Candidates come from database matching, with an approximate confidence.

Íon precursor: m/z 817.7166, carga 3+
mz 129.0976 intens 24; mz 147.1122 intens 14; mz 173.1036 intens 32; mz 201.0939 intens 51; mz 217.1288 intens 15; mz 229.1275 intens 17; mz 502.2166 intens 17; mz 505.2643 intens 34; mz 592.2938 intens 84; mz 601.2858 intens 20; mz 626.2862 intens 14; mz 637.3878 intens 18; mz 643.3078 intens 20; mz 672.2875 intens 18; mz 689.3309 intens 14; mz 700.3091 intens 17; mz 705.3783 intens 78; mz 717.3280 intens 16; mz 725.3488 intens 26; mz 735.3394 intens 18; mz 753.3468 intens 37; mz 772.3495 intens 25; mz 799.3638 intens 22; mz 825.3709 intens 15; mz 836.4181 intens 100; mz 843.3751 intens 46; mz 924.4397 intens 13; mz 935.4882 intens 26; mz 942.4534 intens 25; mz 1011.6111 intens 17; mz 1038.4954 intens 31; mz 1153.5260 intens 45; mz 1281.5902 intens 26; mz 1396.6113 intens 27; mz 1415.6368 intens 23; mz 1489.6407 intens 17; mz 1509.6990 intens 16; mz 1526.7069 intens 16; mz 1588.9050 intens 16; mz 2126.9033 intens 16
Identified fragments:
| m/z | ion |
|---|---|
| 836.4181 | y8 |
| 592.2938 | y6 |
| 705.3783 | y7 |
| 843.3751 | b9 |
| 1153.5260 | y11 |
| 505.2643 | y5 |
| 1038.4954 | y10 |
| 1396.6113 | y14 |
| 935.4882 | y9 |
| 1281.5902 | y13 |
| 772.3495 | b8 |
| 942.4534 | b10 |
| 601.2858 | b6 |
| 502.2166 | b5 |
| 1509.6990 | y15 |
| 825.3709 | b9-H2O |
| 147.1122 | y1 |
| 924.4397 | b10-H2O |
Top hit: AEVSDVGNAVLDGADCVMLSGETAK
Assignment confidence: 0.99
Also possible: none found
Modified residues: none | Elemental formula: C100H167N27O40S2 | Precursor error: -1.0 ppm | Explained intensity: 58% | Cleavages seen: 15 of 24 | Observed mass: 2450.128 Da | Stretches of unproven order: A1-D5, G7-N8, G13-A14, G21-A24

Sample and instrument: Digestion of the proteins employed trypsin.